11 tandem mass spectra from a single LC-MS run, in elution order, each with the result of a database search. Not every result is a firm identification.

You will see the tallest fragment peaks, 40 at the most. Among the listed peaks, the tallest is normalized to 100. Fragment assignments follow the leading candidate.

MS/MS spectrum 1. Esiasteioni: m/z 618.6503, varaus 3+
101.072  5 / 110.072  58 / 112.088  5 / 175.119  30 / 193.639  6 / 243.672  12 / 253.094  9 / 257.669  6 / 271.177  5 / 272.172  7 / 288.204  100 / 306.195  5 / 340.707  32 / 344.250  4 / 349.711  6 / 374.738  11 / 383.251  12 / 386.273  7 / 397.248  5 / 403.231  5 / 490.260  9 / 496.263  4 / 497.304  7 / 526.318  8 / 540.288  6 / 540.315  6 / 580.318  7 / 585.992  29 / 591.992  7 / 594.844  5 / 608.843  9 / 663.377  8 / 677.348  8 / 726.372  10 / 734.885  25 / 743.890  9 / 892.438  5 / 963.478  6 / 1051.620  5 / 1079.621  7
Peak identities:
175.119  y_1
288.204  y_2
403.231  y_3
540.288  y_4
677.348  y_5
892.438  y_7
963.478  y_8
386.273  b_1
193.639  b_1 2+
257.669  b_2 2+
306.195  b_3 2+
271.177  y_2-NH3
497.304  b_2-NH3
340.707  b_4-H3PO4 2+
397.248  b_5-H3PO4 2+
1079.621  b_8-H3PO4
540.315  b_8-H3PO4 2+
608.843  b_9-H3PO4 2+
734.885  b_11-H3PO4 2+
585.992  p-H3PO4 3+
253.094  internal HD
101.072  imm. Q
110.072  imm. H
112.088  imm. R-NH3
Plausible peptides:
#1 (+229.16)-RQPS(+79.97)IASQHHDIR 0.99
Monoisotopic mass: 1852.9260 Da | Precursor error: +1.6 ppm | Matched intensity: 76% | From protein: ATPase, Ca++ transporting, plasma membrane 1 (Atp2b1, A0A1W2P772) | Protein positions: 204-216

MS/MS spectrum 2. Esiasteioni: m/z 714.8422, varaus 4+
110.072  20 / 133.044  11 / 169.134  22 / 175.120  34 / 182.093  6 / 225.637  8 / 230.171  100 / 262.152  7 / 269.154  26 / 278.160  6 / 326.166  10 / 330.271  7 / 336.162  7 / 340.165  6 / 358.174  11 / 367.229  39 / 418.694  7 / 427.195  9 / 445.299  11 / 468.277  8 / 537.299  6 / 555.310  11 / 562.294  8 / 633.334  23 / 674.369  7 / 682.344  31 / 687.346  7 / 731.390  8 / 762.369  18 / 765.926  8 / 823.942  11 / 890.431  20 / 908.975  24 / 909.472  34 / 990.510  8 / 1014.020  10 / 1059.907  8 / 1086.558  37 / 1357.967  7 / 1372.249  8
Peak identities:
175.120  y_1
262.152  y_2
562.294  y_5
633.334  y_6
762.369  y_7
890.431  y_8
1086.558  y_10
765.926  y_12 2+
908.975  y_15 2+
367.229  b_1
468.277  b_2
555.310  b_3
278.160  b_3 2+
358.174  b_4 2+
225.637  b_2-H2O 2+
537.299  b_3-H2O
269.154  b_3-H2O 2+
445.299  internal SK(+229.16)
674.369  internal NDSK(+229.16)
110.072  imm. H
133.044  imm. C(cam)
230.171  whole tag
909.472  y_15 2+ iso1
Plausible peptides:
#1 (+229.16)-HTSC(+57.02)S(+79.97)SAGNDSK(+229.16)PVQEASNVSR 0.60
#2 (+229.16)-HTSC(+57.02)SS(+79.97)AGNDSK(+229.16)PVQEASNVSR 0.35
The doubt is over which residue is modified.
From protein: Stromal interaction molecule 2 (Stim2, P83093) | Protein positions: 695-716

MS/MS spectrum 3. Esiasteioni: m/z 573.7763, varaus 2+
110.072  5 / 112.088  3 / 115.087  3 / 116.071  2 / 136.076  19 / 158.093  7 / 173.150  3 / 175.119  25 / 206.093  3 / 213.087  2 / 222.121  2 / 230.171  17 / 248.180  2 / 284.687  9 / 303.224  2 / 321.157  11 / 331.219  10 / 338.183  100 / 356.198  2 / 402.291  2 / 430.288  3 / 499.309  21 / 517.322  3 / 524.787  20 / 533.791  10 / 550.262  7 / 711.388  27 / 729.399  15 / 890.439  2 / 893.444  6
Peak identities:
175.119  y_1
338.183  y_2
550.262  y_4
331.219  b_1
430.288  b_2
158.093  y_1-NH3
321.157  y_2-NH3
499.309  b_3-H3PO4
711.388  b_5-H3PO4
303.224  a_1
402.291  a_2
524.787  p-H3PO4 2+
213.087  internal PD
112.088  imm. R-NH3
136.076  imm. Y
230.171  whole tag
Plausible peptides:
#1 (+229.16)-TVS(+79.97)PDYR 0.99
Monoisotopic mass: 1145.5321 Da | Precursor error: +5.2 ppm | Matched intensity: 80% | From protein: Rho guanine nucleotide exchange factor 26 (Arhgef26, D3YYY8) | Protein positions: 95-101

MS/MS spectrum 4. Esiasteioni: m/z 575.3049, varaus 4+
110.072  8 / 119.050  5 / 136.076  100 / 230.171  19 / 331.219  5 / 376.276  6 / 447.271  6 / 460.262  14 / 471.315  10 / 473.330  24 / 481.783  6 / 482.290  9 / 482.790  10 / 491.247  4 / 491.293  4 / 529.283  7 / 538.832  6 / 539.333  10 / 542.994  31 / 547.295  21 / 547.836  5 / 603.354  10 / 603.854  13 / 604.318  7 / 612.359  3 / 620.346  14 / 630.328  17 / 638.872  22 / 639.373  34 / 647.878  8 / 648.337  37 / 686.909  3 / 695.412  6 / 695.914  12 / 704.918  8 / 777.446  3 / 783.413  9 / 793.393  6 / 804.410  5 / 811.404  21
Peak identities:
376.276  y_1
473.330  y_2
331.219  b_1
460.262  b_2
547.295  b_3
648.337  b_4
811.404  b_5
482.290  y_6-H3PO4 2+
538.832  y_7-H3PO4 2+
603.354  y_8-H3PO4 2+
638.872  y_9-H3PO4 2+
695.412  y_10-H3PO4 2+
529.283  b_3-H2O
630.328  b_4-H2O
793.393  b_5-H2O
620.346  a_4
783.413  a_5
110.072  imm. H
136.076  imm. Y
230.171  whole tag
482.790  y_6-H3PO4 2+ iso1
603.854  y_8-H3PO4 2+ iso1
639.373  y_9-H3PO4 2+ iso1
Plausible peptides:
#1 (+229.16)-TESTYLAEIHRQS(+79.97)PK(+229.16) 0.99
Monoisotopic mass: 2297.1823 Da | Precursor error: +3.6 ppm | Matched intensity: 76% | From protein: Protein Aster-B (Gramd1b, Q80TI0) | Protein positions: 538-552

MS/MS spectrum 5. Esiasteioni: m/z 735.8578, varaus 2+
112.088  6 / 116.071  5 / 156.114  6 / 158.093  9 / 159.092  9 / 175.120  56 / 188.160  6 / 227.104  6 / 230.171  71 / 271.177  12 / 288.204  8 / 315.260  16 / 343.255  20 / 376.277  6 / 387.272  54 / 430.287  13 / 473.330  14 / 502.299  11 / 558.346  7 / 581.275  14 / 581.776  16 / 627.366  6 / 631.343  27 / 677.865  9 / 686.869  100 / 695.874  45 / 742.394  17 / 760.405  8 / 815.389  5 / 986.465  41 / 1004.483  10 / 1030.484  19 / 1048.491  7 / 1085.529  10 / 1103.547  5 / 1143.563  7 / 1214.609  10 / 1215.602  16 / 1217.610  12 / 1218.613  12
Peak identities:
175.120  y_1
288.204  y_2
387.272  y_3
502.299  y_4
631.343  y_5
343.255  b_1
430.287  b_2
558.346  b_3
158.093  y_1-NH3
271.177  y_2-NH3
815.389  y_7-H3PO4
1030.484  y_9-H3PO4
627.366  b_4-H3PO4
742.394  b_5-H3PO4
986.465  b_7-H3PO4
1085.529  b_8-H3PO4
315.260  a_1
686.869  p-H3PO4 2+
112.088  imm. R-NH3
230.171  whole tag
Plausible peptides:
#1 (+229.16)-LSQS(+79.97)DEDVIR 0.99
Monoisotopic mass: 1469.6966 Da | Precursor error: +3.0 ppm | Matched intensity: 69% | From protein: WD repeat-containing protein 26 (Wdr26, Q8C6G8) | Protein positions: 100-109

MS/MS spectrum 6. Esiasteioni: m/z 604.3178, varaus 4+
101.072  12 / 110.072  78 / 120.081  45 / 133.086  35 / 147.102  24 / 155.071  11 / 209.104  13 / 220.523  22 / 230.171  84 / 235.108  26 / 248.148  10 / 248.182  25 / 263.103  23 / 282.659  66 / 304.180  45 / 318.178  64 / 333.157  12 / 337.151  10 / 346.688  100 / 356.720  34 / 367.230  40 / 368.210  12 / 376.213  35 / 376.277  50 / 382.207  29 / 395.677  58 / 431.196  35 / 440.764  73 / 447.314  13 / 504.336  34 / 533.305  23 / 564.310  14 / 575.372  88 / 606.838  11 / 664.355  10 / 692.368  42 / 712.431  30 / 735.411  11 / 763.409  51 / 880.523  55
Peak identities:
376.277  y_1
504.336  y_2
575.372  y_3
712.431  y_4
356.720  y_4 2+
880.523  y_6
440.764  y_6 2+
533.305  y_8 2+
606.838  y_9 2+
664.355  y_10 2+
367.230  b_1
248.148  b_3 2+
395.677  b_6 2+
431.196  b_7 2+
564.310  b_4-H3PO4
282.659  b_4-H3PO4 2+
318.178  b_5-H3PO4 2+
692.368  b_6-H3PO4
346.688  b_6-H3PO4 2+
763.409  b_7-H3PO4
382.207  b_7-H3PO4 2+
209.104  internal AH
235.108  internal DF-CO
263.103  internal DF
333.157  internal FGQ
101.072  imm. Q
110.072  imm. H
120.081  imm. F
230.171  whole tag
Plausible peptides:
#1 (+229.16)-HAGS(+79.97)AGALLDFGQPAHAQK(+229.16) 0.99
Monoisotopic mass: 2413.2309 Da | Precursor error: +4.6 ppm | Matched intensity: 83% | From protein: Pleckstrin homology domain-containing family G member 3 (Plekhg3, Q4VAC9) | Protein positions: 499-517

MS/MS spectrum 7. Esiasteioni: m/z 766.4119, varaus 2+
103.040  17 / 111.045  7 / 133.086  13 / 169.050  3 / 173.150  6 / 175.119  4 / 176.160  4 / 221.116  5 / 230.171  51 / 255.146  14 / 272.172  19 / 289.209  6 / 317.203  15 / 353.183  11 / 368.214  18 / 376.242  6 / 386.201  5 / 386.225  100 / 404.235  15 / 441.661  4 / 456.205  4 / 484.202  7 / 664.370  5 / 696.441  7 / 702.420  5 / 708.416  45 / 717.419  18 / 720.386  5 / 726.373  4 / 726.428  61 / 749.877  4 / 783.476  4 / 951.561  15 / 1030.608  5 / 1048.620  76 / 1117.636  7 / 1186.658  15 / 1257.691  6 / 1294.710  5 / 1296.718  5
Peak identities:
175.119  y_1
272.172  y_2
696.441  y_6
783.476  y_7
951.561  y_9
1048.620  y_10
317.203  b_1
484.202  b_2
255.146  y_2-NH3
1030.608  y_10-H2O
1117.636  y_11-H3PO4
386.225  b_2-H3PO4
289.209  a_1
456.205  a_2
717.419  p-H3PO4 2+
353.183  internal PPAS
230.171  whole tag
Plausible peptides:
#1 (+229.16)-SS(+79.97)PPASPTIIPR 0.99
Monoisotopic mass: 1530.8010 Da | Precursor error: +5.4 ppm | Matched intensity: 58% | From protein: Mitogen-activated protein kinase kinase kinase 9 (Map3k9, Q3U1V8) | Protein positions: 540-551

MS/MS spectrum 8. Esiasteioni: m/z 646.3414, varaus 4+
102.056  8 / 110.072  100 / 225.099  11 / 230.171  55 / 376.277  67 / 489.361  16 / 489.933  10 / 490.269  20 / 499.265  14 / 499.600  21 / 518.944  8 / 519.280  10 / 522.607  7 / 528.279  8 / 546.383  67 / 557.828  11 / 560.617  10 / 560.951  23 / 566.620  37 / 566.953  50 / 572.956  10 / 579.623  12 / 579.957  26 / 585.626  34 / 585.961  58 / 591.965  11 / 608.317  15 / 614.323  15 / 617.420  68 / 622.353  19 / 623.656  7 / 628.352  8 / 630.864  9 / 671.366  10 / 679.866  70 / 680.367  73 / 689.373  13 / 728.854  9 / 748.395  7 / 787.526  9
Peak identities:
376.277  y_1
489.361  y_2
546.383  y_3
617.420  y_4
787.526  y_6
728.854  b_8 2+
628.352  b_4-H3PO4
557.828  b_6-H3PO4 2+
622.353  b_7-H3PO4 2+
679.866  b_8-H3PO4 2+
748.395  b_9-H3PO4 2+
225.099  internal HS
102.056  imm. E
110.072  imm. H
230.171  whole tag
680.367  b_8-H3PO4 2+ iso1
Plausible peptides:
#1 (+229.16)-S(+79.97)LSEEK(+229.16)EDHSDGLAGLK(+229.16) 0.55
#2 (+229.16)-SLS(+79.97)EEK(+229.16)EDHSDGLAGLK(+229.16) 0.45
The doubt is over which residue is modified.
From protein: Microtubule-associated serine/threonine-protein kinase 2 (Mast2, Q60592) | Protein positions: 815-831

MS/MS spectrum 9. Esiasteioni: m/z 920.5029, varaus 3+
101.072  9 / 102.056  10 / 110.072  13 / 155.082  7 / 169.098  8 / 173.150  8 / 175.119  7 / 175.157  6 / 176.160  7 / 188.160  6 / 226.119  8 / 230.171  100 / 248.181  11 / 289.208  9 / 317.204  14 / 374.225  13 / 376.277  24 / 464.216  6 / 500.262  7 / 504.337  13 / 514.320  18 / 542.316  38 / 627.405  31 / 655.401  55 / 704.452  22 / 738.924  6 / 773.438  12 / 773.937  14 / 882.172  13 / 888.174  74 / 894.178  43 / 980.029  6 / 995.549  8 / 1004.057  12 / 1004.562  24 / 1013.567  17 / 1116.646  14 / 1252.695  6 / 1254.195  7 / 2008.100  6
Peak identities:
376.277  y_1
504.337  y_2
704.452  y_4
1116.646  y_8
317.204  b_1
374.225  b_2
542.316  b_4
655.401  b_5
738.924  b_13 2+
1004.057  y_17-H3PO4 2+
773.438  b_14-H3PO4 2+
289.208  a_1
514.320  a_4
627.405  a_5
226.119  internal GPA
101.072  imm. Q
102.056  imm. E
230.171  whole tag
773.937  b_14-H3PO4 2+ iso1
1004.562  y_17-H3PO4 2+ iso1
Plausible peptides:
#1 (+229.16)-SGPALPPEGTLARS(+79.97)PSIDSIQK(+229.16) 0.90
Monoisotopic mass: 2758.4672 Da | Precursor error: +7.1 ppm | Matched intensity: 63% | From protein: Catenin delta-2 (Ctnnd2, O35927) | Protein positions: 516-537

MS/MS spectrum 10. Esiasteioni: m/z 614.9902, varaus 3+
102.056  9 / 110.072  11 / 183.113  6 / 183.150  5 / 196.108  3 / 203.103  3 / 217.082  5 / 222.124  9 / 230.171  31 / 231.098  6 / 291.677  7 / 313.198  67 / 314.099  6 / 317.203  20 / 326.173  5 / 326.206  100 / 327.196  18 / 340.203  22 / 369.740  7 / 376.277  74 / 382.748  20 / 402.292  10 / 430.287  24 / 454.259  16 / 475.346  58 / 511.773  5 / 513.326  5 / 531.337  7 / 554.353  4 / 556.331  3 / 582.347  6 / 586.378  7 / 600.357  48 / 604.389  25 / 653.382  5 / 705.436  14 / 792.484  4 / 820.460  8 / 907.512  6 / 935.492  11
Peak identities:
376.277  y_1
475.346  y_2
604.389  y_3
705.436  y_4
820.460  y_5
935.492  y_6
317.203  b_1
430.287  b_2
531.337  b_3
586.378  y_3-H2O
513.326  b_3-H2O
600.357  b_4-H3PO4
402.292  a_2
203.103  internal TE-CO
217.082  internal DT
231.098  internal TE
326.173  internal PLD
102.056  imm. E
230.171  whole tag
Plausible peptides:
#1 (+229.16)-SLTS(+79.97)PLDDTEVK(+229.16) 0.98
Monoisotopic mass: 1841.9429 Da | Precursor error: +3.2 ppm | Matched intensity: 53% | From protein: Vesicle-associated membrane protein-associated protein B (Vapb, Q9QY76) | Protein positions: 156-167

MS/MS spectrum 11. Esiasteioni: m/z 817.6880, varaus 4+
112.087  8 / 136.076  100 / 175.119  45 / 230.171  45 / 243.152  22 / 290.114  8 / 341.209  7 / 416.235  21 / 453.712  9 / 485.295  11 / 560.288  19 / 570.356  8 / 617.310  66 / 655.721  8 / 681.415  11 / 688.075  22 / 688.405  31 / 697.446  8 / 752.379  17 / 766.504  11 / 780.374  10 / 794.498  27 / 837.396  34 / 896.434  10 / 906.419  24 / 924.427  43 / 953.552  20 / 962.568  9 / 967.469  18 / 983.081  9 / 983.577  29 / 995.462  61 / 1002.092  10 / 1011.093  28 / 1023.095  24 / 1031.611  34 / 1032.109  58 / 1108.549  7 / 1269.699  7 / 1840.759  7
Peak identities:
175.119  y_1
485.295  y_4
243.152  y_4 2+
416.235  b_2
560.288  b_4
617.310  b_5
780.374  b_6
837.396  b_7
924.427  b_8
995.462  b_9
1108.549  b_10
983.081  y_15-H3PO4 2+
1031.611  y_16-H3PO4 2+
906.419  b_8-H2O
752.379  a_6
896.434  a_8
967.469  a_9
681.415  internal PPEK(+229.16)
697.446  internal PEK(+229.16)L
794.498  internal PPEK(+229.16)L
112.087  imm. R-NH3
136.076  imm. Y
230.171  whole tag
1032.109  y_16-H3PO4 2+ iso1
Plausible peptides:
#1 (+229.16)-ADGSGYGSALPPEK(+229.16)LPYLVELS(+79.97)PGRR 0.90
Monoisotopic mass: 3266.7106 Da | Precursor error: +3.8 ppm | Matched intensity: 75% | From protein: Afadin (Afdn, Q9QZQ1) | Protein positions: 370-395

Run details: Taxon: Mus musculus. Digestion was done with trypsin. Fragmentation = HCD.